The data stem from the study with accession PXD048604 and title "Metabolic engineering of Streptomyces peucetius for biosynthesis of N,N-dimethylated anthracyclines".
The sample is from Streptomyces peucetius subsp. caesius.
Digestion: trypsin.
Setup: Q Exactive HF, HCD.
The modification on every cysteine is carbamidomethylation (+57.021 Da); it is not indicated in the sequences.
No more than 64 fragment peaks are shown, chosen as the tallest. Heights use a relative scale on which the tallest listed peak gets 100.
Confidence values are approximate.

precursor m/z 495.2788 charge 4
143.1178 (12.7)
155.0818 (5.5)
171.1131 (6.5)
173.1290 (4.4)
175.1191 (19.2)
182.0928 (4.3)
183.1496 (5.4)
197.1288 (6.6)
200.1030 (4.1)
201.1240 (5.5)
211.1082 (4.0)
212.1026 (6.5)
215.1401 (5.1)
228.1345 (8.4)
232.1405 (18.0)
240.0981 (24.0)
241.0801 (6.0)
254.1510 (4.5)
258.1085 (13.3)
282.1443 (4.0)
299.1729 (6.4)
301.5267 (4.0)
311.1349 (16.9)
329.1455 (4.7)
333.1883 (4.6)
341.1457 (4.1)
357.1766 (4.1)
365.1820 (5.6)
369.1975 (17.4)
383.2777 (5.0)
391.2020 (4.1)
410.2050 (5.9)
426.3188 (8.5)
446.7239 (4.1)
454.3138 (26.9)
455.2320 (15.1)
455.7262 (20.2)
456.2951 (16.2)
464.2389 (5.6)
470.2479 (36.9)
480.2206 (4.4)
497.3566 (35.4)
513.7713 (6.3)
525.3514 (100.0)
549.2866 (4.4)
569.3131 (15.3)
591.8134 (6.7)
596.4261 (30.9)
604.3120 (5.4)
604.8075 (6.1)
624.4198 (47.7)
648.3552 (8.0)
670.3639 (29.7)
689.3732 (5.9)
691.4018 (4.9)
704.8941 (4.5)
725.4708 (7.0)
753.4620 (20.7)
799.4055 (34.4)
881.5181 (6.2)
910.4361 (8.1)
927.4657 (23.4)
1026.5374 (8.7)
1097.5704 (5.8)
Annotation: y1 175.1191 | y2 232.1405 | y3 369.1975 | y4 470.2479 | y5 569.3131 | y6 670.3639 | y7 799.4055 | y8 927.4657 | y8²⁺ 464.2389 | y9 1026.5374 | y9²⁺ 513.7713 | y10 1097.5704 | y10²⁺ 549.2866 | b3 383.2777 | b4 454.3138 | b5 525.3514 | b6 624.4198 | b7 753.4620 | b8 881.5181 | y7-H2O²⁺ 391.2020 | y8-NH3 910.4361 | y8-H2O²⁺ 455.2320 | y8-NH3²⁺ 455.7262 | y11-H2O²⁺ 604.3120 | y11-NH3²⁺ 604.8075 | a4 426.3188 | a5 497.3566 | a6 596.4261 | a7 725.4708 | internal-AV-CO 143.1178 | internal-AV 171.1131 | internal-TV-CO 173.1290 | internal-QA 200.1030 | internal-TV 201.1240 | internal-VQ 228.1345 | internal-EQ-H2O 240.0981 | internal-EQ 258.1085 | internal-QAV 299.1729 | internal-EQA-H2O 311.1349 | internal-EQA 329.1455 | internal-VEQ 357.1766
Sequences that fit:
  RLLAAVEQAVQETVTHGR: 99%
Mods: none; Formula: C84H144N28O27; Monoisotopic mass: 1977.0756 Da; Precursor mass error: +5.3 ppm; Cleavages seen: 15 of 17; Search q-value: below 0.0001; Order not fixed by the main ion series: R1-L3